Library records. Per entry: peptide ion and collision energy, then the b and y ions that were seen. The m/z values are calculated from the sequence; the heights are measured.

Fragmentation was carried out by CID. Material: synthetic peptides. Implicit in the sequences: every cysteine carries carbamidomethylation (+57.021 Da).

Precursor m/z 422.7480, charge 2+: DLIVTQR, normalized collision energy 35
* 175.119:3 = y1
* 229.118:40 = b2
* 252.150:3 = y4^2+
* 303.178:4 = y2
* 308.692:13 = y5^2+
* 342.202:58 = b3
* 404.225:36 = y3
* 441.271:18 = b4
* 503.294:100 = y4
* 542.318:3 = b5
* 616.378:68 = y5
* 670.377:2 = b6

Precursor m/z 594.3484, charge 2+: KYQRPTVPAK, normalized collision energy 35
* 218.150:5 = y2
* 292.166:3 = b2
* 315.203:57 = y3
* 414.271:4 = y4
* 420.224:1 = b3
* 437.251:5 = b7^2+
* 448.769:4 = y8^2+
* 485.777:8 = b8^2+
* 521.296:34 = b9^2+
* 530.301:100 = y9^2+
* 576.325:23 = b4
* 612.372:10 = y6
* 673.378:2 = b5
* 768.473:11 = y7
* 774.426:2 = b6
* 873.494:99 = b7
* 896.531:14 = y8
* 970.547:1 = b8
* 1041.584:20 = b9
* 1059.595:25 = y9

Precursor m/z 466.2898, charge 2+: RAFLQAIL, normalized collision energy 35
* 245.186:3 = y2
* 316.223:1 = y3
* 344.200:15 = b6^2+
* 400.742:100 = b7^2+
* 444.282:2 = y4
* 488.298:1 = b4
* 616.357:4 = b5
* 687.394:24 = b6
* 800.478:18 = b7

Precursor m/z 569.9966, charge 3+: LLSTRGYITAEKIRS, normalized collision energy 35
* 227.175:5 = b2
* 252.169:2 = y4^2+
* 262.151:2 = y2
* 316.690:3 = y5^2+
* 352.208:4 = y6^2+
* 375.235:8 = y3
* 396.224:2 = b7^2+
* 402.732:7 = y7^2+
* 415.255:2 = b4
* 452.766:2 = b8^2+
* 459.274:5 = y8^2+
* 503.330:49 = y4
* 538.809:3 = b10^2+
* 632.373:17 = y5
* 647.367:1 = y11^2+
* 667.377:5 = b12^2+
* 697.891:9 = y12^2+
* 703.410:15 = y6
* 723.919:4 = b13^2+
* 741.407:100 = y13^2+
* 791.441:11 = b7
* 797.949:20 = y14^2+
* 804.457:16 = y7
* 904.525:8 = b8
* 917.541:2 = y8
* 1005.573:2 = b9
* 1076.610:2 = b10
* 1205.652:2 = b11

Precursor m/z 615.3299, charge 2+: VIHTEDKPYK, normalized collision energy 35
* 350.219:18 = b3
* 407.229:21 = y3
* 451.266:6 = b4
* 509.254:100 = y8^2+
* 535.324:39 = y4
* 542.277:15 = b9^2+
* 565.796:12 = y9^2+
* 580.309:18 = b5
* 650.351:9 = y5
* 695.336:33 = b6
* 779.393:6 = y6
* 823.431:18 = b7
* 880.441:27 = y7
* 1017.500:9 = y8
* 1083.547:6 = b9

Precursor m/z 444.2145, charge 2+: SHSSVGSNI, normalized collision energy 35
* 132.102:8 = y1
* 200.085:3 = b4^2+
* 225.098:9 = b2
* 246.145:34 = y2
* 278.130:1 = b6^2+
* 312.130:3 = b3
* 321.646:2 = b7^2+
* 333.177:12 = y3
* 378.667:64 = b8^2+
* 390.198:54 = y4
* 399.162:6 = b4
* 400.698:3 = y8^2+
* 489.267:8 = y5
* 498.231:70 = b5
* 555.252:17 = b6
* 576.299:2 = y6
* 642.284:44 = b7
* 663.331:9 = y7
* 756.327:100 = b8